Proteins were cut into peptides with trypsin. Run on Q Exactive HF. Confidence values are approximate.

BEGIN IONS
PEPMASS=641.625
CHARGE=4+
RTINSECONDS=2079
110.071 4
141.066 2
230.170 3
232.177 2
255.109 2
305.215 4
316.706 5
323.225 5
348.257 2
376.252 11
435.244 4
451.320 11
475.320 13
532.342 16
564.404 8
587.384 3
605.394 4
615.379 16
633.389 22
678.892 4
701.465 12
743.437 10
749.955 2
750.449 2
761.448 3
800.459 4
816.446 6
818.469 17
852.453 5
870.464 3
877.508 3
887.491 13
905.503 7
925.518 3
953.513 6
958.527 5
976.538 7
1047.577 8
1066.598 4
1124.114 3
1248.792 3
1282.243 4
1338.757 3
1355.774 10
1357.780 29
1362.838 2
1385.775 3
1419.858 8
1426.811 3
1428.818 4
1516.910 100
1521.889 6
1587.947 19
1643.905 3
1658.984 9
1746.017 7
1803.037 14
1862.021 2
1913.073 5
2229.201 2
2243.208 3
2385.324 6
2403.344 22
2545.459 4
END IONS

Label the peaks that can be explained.
y8 1516.910, b4 633.389, y9 1587.947, b6 818.469, b4-H2O 615.379, b3 532.342, y12 1803.037, b2 475.320, b7-H2O 887.491, y3 701.465, y1 451.320, b1 376.252, b5-H2O 743.437, y10 1658.984, y2 564.404, b9 1047.577, y7 1419.858, b7 905.503, b8 976.538, y11 1746.017, int PGNK(+304.21)DH 953.513, b8-H2O 958.527, y13-H2O 1913.073, b6-H2O 800.459, precursor 2+ 1282.243, immonium H 110.071, intact tag 305.215, a4 605.394, b5 761.448, a7 877.508, y5 1248.792, y6 1362.838, a1 348.257, y8-NH3 2+ 750.449, y8-H2O 2+ 749.955

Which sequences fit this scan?
(+304.21)-AVGTQGSAAPGNK(+304.21)DHLK(+304.21), probability 0.99

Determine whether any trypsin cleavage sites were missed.
n = 1; after K13.

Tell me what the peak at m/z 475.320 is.
The m/z 475.320 peak is b2, meaning the first 2 residues (AV), charge 1+.

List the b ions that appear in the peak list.
b1, b2, b3, b4, b5, b6, b7, b8 and b9.

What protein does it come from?
Transmembrane protein 41B (Tmem41b, Q5FVN2), residues 24 to 40.